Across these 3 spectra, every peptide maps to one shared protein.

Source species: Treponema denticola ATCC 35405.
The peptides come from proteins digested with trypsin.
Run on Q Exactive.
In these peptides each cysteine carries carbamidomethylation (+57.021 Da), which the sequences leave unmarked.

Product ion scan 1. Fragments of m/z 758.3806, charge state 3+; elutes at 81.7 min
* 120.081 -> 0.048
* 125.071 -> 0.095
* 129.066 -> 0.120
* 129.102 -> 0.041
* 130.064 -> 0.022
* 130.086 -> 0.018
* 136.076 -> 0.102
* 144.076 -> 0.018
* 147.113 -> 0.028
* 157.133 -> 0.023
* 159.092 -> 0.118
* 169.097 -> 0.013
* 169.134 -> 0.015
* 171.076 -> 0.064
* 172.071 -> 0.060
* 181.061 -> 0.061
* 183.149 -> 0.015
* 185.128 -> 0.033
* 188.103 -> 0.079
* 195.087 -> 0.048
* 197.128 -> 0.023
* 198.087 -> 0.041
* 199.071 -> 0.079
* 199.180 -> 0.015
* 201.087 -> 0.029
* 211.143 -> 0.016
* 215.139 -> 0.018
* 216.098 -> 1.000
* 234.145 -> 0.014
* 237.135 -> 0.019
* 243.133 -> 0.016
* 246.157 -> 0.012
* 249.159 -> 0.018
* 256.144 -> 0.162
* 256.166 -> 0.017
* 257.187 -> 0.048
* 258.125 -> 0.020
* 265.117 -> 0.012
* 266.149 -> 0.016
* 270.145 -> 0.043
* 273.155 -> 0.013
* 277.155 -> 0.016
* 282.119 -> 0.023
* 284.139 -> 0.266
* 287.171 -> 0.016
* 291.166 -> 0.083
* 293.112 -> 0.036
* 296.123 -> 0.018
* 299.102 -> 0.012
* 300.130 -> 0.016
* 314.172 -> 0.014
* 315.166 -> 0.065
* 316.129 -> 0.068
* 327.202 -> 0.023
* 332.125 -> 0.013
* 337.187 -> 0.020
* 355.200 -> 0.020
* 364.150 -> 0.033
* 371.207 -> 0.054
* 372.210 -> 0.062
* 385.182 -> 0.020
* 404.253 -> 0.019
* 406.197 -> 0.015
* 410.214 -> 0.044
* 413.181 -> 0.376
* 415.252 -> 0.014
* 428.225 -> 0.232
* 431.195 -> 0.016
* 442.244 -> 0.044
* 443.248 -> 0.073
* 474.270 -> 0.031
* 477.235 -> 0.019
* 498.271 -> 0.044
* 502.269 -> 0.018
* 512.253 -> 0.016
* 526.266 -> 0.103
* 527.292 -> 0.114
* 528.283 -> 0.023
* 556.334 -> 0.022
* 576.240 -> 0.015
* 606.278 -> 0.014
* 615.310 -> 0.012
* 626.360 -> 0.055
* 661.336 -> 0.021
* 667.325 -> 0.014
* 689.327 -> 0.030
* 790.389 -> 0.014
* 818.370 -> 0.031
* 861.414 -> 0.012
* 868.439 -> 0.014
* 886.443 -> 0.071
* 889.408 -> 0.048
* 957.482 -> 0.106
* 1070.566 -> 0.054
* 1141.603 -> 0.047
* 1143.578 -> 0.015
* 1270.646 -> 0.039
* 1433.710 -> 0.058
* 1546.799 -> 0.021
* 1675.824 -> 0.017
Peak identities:
  216.098 b2
  413.181 int PWE
  284.139 int PW
  428.225 y4
  256.144 int PW-CO
  159.092 imm W
  527.292 y5
  957.482 y9
  526.266 int PWEI
  136.076 imm Y
  291.166 y3
  188.103 a2
  199.071 b2-NH3
  886.443 y8
  316.129 int WE
  315.166 b3
  1433.710 y13
  626.360 y6
  1070.566 y10
  195.087 int HG
  1141.603 y11
  410.214 y4-H2O
  129.102 y1-H2O
  198.087 b2-H2O
  1270.646 y12
  293.112 int YE
  364.150 int YEA
  185.128 int AL
  818.370 int PWEIYE
  689.327 int PWEIY
  201.087 int EA
  147.113 y1
  282.119 int HGS
  157.133 int AL-CO
  197.128 int VP
  1546.799 y14
  477.235 int IYEA
  237.135 int VH
  249.159 int IY-CO
  130.086 y1-NH3
  215.139 int EI-CO
  256.166 int ALA
  1675.824 y15
  277.155 int IY
  512.253 int VPWE
  243.133 int EI
  431.195 int AEMV
  287.171 a3
  169.134 int VP-CO
  406.197 int EIY
  234.145 y2
  868.439 y8-H2O
  314.172 int EAL
  332.125 int AEM
  273.155 y3-H2O
  265.117 int YE-CO
Best match: TNVPWEIYEALAEMVVHGSK, 99%

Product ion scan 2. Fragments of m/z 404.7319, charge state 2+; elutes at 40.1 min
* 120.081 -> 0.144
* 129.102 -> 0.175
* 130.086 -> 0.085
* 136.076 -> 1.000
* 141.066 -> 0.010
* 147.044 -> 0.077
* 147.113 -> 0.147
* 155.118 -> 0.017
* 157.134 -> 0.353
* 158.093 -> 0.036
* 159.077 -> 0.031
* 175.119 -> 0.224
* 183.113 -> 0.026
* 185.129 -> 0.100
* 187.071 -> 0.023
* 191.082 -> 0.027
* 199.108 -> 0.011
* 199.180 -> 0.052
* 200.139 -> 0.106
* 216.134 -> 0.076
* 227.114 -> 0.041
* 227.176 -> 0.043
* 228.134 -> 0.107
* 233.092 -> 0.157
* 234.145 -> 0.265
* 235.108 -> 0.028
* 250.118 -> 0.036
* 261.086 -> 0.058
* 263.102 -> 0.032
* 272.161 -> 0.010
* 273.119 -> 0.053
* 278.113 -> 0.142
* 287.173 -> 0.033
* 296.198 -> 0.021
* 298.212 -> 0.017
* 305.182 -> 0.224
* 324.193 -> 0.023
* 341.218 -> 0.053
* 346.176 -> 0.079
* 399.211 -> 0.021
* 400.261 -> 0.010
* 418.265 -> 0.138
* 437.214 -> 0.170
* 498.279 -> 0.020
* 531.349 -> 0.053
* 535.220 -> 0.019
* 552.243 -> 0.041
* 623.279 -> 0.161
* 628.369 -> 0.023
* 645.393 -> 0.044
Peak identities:
  136.076 imm Y
  157.134 int LA-CO
  234.145 y2
  305.182 y3
  129.102 y1-H2O
  147.113 y1
  278.113 b2
  418.265 y4
  228.134 int NI
  200.139 int NI-CO
  185.129 int LA
  130.086 y1-NH3
  216.134 y2-H2O
  261.086 b2-NH3
  341.218 int NIL
  531.349 y5
  199.180 int IL-CO
  645.393 y6
  227.176 int IL
  250.118 a2
  287.173 y3-H2O
  159.077 int AS
  628.369 y6-NH3
  298.212 int ILA
  141.066 int AS-H2O
  272.161 int LAS
Best match: YNILASK, 99%

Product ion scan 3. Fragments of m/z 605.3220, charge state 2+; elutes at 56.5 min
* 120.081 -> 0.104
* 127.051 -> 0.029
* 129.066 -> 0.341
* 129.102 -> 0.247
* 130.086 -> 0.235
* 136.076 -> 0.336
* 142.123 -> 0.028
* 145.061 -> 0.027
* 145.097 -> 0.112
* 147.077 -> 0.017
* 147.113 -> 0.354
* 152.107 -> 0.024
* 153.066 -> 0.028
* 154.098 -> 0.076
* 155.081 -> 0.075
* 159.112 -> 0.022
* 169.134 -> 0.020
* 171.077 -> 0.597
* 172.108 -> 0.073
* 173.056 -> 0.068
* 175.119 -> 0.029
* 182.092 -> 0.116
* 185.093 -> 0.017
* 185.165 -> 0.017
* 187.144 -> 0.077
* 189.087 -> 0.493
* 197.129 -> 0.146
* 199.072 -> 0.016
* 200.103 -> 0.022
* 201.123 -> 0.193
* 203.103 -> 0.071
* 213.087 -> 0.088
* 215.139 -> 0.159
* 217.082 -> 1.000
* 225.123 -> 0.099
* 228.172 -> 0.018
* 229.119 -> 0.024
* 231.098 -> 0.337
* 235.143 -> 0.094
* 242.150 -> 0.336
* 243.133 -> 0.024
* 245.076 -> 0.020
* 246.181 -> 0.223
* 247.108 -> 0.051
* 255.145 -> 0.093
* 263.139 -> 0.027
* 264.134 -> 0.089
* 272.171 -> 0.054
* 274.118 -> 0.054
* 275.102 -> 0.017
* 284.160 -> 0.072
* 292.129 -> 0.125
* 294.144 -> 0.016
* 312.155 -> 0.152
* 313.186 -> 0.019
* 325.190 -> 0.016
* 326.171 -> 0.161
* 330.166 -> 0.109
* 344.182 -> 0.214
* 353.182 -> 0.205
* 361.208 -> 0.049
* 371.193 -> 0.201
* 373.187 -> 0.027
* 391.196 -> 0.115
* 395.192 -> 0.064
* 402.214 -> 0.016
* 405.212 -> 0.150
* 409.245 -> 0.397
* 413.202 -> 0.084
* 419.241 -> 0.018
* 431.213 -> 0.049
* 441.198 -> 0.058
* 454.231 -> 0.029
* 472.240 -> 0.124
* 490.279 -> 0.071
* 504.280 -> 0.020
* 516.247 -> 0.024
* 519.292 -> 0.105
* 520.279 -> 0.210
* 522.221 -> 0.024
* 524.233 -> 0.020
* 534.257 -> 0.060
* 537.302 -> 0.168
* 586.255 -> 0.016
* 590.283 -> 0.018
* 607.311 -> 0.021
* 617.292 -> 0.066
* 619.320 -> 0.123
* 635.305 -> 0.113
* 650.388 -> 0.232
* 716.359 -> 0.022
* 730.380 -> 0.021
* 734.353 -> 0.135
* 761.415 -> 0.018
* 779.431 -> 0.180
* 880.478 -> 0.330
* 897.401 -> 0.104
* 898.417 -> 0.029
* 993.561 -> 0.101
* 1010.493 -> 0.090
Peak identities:
  217.082 b2
  189.087 a2
  409.245 y3
  147.113 y1
  231.098 int TE
  242.150 int IQ
  136.076 imm Y
  880.478 y7
  129.102 y1-H2O
  130.086 y1-NH3
  650.388 y5
  246.181 y2
  344.182 int LTE
  520.279 y4-NH3
  353.182 int EIQ-H2O
  371.193 int EIQ
  201.123 int DL-CO
  779.431 y6
  537.302 y4
  326.171 int LTE-H2O
  215.139 int LT
  312.155 b3-H2O
  405.212 int IQY
  197.129 int LT-H2O
  292.129 int QY
  472.240 int TEIQ
  391.196 int QYV
  330.166 b3
  519.292 y4-H2O
  993.561 y8
  225.123 int EI-H2O
  235.143 int YV-CO
  264.134 int QY-CO
  213.087 int TE-H2O
  413.202 b4-H2O
  187.144 int LT-CO
  203.103 int TE-CO
  534.257 int EIQY
  431.213 b4
  263.139 int YV
  229.119 int DL
  243.133 int EI
  504.280 int IQYV
  761.415 y6-H2O
  228.172 y2-H2O
  199.072 b2-H2O
Best match: TDLTEIQYVK, 99%

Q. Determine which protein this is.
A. Lipoprotein, putative (TDE_1072, Q73NT0).

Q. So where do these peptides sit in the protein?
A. YNILASK (168-174), TNVPWEIYEALAEMVVHGSK (630-649), TDLTEIQYVK (761-770).

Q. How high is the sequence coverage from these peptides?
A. Sequence coverage: 37/871 residues, 4%.